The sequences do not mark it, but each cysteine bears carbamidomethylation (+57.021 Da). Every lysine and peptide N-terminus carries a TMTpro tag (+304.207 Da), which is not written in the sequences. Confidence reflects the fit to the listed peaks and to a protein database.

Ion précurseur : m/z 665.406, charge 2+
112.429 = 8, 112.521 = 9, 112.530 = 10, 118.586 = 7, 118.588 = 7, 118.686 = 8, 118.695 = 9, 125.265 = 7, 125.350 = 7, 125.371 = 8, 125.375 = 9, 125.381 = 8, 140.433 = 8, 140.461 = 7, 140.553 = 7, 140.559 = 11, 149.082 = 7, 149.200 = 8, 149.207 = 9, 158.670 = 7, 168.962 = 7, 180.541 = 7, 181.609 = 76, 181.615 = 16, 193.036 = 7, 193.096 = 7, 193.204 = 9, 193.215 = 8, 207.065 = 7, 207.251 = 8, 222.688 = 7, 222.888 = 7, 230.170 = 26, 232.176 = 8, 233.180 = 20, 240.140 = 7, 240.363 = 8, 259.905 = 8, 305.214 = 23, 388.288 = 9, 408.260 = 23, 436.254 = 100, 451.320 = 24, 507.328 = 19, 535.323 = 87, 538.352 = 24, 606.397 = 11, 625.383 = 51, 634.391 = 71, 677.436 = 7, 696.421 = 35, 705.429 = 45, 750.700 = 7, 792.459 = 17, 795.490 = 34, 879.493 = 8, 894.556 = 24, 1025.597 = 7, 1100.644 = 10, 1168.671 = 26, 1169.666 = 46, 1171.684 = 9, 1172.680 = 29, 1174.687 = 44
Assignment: MVVASSK - very strong
Modified residues: only the fixed ones | Chemical formula: C46[13C]14H106N10[15N]4O16S | Calculated monoisotopic mass: 1328.7983 Da | Share of listed intensity explained: 50% | Bonds covered: 6 of 6 | Protein: C-1-tetrahydrofolate synthase, cytoplasmic (MTHFD1, P11586) | Taxon: Homo sapiens | Neutral mass: 1328.797 Da
Explained peaks:
112.429 = 8 <n/a>, 112.521 = 9 <n/a>, 112.530 = 10 <n/a>, 118.586 = 7 <n/a>, 118.588 = 7 <n/a>, 118.686 = 8 <n/a>, 118.695 = 9 <n/a>, 125.265 = 7 <n/a>, 125.350 = 7 <n/a>, 125.371 = 8 <n/a>, 125.375 = 9 <n/a>, 125.381 = 8 <n/a>, 140.433 = 8 <n/a>, 140.461 = 7 <n/a>, 140.553 = 7 <n/a>, 140.559 = 11 <n/a>, 149.082 = 7 <n/a>, 149.200 = 8 <n/a>, 149.207 = 9 <n/a>, 158.670 = 7 <n/a>, 168.962 = 7 <n/a>, 180.541 = 7 <n/a>, 181.609 = 76 <n/a>, 181.615 = 16 <n/a>, 193.036 = 7 <n/a>, 193.096 = 7 <n/a>, 193.204 = 9 <n/a>, 193.215 = 8 <n/a>, 207.065 = 7 <n/a>, 207.251 = 8 <n/a>, 222.688 = 7 <n/a>, 222.888 = 7 <n/a>, 230.170 = 26 <n/a>, 232.176 = 8 <n/a>, 233.180 = 20 <n/a>, 240.140 = 7 <n/a>, 240.363 = 8 <n/a>, 259.905 = 8 <n/a>, 305.214 = 23 <intact tag>, 388.288 = 9 <n/a>, 408.260 = 23 <a1>, 436.254 = 100 <b1>, 451.320 = 24 <y1>, 507.328 = 19 <a2>, 535.323 = 87 <b2>, 538.352 = 24 <y2>, 606.397 = 11 <a3>, 625.383 = 51 <y3>, 634.391 = 71 <b3>, 677.436 = 7 <a4>, 696.421 = 35 <y4>, 705.429 = 45 <b4>, 750.700 = 7 <n/a>, 792.459 = 17 <b5>, 795.490 = 34 <y5>, 879.493 = 8 <b6>, 894.556 = 24 <y6>, 1025.597 = 7 <n/a>, 1100.644 = 10 <n/a>, 1168.671 = 26 <n/a>, 1169.666 = 46 <n/a>, 1171.684 = 9 <n/a>, 1172.680 = 29 <n/a>, 1174.687 = 44 <n/a>

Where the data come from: Material from Homo sapiens was analysed. Experimental condition: material: Merkel cell carcinoma cells. The proteins were cleaved with trypsin. Fragmentation was carried out by HCD, with Orbitrap Eclipse as the instrument.